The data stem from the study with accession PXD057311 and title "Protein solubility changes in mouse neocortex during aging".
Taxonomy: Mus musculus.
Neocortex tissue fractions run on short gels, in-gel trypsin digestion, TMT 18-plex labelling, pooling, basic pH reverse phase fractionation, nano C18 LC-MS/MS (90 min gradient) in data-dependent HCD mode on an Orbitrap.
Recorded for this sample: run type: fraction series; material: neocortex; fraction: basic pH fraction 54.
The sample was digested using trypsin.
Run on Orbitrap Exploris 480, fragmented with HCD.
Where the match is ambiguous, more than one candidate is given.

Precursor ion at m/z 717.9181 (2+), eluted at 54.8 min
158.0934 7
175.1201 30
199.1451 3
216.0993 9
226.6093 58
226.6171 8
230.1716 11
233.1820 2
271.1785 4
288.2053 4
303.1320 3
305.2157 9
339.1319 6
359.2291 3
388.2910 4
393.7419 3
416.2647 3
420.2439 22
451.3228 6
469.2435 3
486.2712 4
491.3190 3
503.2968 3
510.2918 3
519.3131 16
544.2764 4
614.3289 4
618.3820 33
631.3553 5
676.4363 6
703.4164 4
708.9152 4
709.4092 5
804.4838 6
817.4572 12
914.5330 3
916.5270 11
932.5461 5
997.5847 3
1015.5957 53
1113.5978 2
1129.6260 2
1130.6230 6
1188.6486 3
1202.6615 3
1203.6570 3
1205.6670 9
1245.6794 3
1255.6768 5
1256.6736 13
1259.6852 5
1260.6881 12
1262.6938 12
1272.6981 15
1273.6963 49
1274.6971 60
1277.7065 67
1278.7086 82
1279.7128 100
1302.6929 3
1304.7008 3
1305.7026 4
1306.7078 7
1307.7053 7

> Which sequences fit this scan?
(tmtpro)-DVVVSQSQLR 99%

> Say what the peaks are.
{"y1-17": 158.09, "y1": 175.12, "y2-17": 271.18, "y2": 288.21, "int. SQS": 303.13, "whole tag": 305.22, "y3": 416.26, "b1": 420.24, "y4-17": 486.27, "a2": 491.32, "y4": 503.30, "b2": 519.31, "y5-17": 614.33, "b3": 618.38, "y5": 631.36, "parent-18(2+)": 708.92, "parent-17(2+)": 709.41, "b5": 804.48, "y7": 817.46, "b6-18": 914.53, "y8": 916.53, "b6": 932.55, "y9-18": 997.58, "y9": 1015.60, "b8-18": 1129.63}

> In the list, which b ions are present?
b1, b2, b3, b5 and b6.